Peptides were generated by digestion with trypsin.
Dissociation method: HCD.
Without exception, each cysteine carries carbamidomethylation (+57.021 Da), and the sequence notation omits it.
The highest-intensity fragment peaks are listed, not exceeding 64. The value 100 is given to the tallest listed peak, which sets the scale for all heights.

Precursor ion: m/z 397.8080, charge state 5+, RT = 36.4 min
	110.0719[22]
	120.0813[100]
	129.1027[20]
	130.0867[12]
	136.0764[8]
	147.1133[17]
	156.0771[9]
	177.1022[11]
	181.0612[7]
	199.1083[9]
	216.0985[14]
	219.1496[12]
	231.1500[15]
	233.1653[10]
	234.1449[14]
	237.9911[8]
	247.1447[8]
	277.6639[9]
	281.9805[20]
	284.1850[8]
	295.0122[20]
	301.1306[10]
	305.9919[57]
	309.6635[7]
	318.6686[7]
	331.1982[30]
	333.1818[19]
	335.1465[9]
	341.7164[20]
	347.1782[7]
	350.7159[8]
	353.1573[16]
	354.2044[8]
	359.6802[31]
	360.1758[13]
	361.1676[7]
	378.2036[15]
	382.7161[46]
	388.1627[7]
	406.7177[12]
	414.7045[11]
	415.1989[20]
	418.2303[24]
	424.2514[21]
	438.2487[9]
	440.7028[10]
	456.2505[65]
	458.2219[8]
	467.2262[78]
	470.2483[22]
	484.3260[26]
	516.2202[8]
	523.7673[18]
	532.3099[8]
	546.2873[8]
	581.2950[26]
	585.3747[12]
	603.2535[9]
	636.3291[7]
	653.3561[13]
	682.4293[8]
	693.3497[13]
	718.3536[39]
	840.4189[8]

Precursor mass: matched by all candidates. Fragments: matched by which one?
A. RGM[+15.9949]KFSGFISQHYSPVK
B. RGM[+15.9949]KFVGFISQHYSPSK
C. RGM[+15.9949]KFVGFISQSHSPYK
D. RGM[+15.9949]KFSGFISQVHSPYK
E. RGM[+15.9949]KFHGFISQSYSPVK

The answer is B, RGM[+15.9949]KFVGFISQHYSPSK.

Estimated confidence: almost certain, 98%
Ions assigned:
120.0813: imm. F
467.2262: y8++
718.3536: y6
359.6802: y6++
331.1982: y3
581.2950: y5
418.2303: y4
110.0719: imm. H
470.2483: b8++
415.1989: y7-NH3++
129.1027: y1-H2O
523.7673: y9++
147.1133: y1
353.1573: int. SQH
234.1449: y2
216.0985: int. SQ
130.0867: y1-NH3
219.1496: int. FV-CO
414.7045: y7-H2O++
301.1306: int. HY
335.1465: int. SQH-H2O
136.0764: imm. Y
458.2219: y8-H2O++
247.1447: int. FV
516.2202: int. SQHY
361.1676: b3
388.1627: int. HYS
318.6686: b5++
309.6635: b5-H2O++
636.3291: b5